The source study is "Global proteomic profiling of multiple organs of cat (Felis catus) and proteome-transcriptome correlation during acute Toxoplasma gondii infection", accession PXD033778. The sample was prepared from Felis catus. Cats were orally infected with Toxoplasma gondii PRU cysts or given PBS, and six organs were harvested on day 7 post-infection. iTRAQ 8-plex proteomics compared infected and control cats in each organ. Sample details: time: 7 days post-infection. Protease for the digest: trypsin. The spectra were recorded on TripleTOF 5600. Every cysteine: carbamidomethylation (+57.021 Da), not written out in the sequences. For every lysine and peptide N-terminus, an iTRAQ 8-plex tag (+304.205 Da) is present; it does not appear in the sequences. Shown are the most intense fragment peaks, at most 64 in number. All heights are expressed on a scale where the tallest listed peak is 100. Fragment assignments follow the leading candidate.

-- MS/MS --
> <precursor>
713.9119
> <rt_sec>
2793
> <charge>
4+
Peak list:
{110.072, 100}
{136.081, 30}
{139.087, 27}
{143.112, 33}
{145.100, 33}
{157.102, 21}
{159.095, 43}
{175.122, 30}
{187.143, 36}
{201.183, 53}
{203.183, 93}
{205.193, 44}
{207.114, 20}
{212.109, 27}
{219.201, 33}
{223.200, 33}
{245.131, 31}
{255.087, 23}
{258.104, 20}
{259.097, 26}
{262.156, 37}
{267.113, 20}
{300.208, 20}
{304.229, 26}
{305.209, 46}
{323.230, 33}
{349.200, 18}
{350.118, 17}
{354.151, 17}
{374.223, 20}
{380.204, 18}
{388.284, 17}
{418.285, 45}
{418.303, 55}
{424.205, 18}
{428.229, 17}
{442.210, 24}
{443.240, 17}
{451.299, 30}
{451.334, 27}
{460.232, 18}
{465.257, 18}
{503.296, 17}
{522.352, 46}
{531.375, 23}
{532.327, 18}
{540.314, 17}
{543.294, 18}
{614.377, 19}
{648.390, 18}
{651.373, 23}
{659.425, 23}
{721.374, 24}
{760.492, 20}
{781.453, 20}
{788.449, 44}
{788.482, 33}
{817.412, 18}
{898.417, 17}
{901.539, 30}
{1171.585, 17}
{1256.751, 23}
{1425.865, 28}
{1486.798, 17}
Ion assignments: y2 (522.352), y4 (788.449), y5 (901.539), b1 (418.303), b2 (531.375), b4 (788.482), b9 (1256.751), Imm-H (110.072)
Peptide: ILQEIALGNHPFSQVLHEAK
Estimated confidence: high
PTMs: only the fixed ones
Molecular formula: C116[13C]14H210N34[15N]2O35
Calculated monoisotopic mass: 2851.6170 Da
Error: +0.5 ppm
Explained intensity: 19%
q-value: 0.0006
Taxon: Felis catus
Precursor neutral mass: 2851.618 Da
Residues the ladder does not order: Q3-E4, I5-N9, H10-V15, H17-E18, A19-K20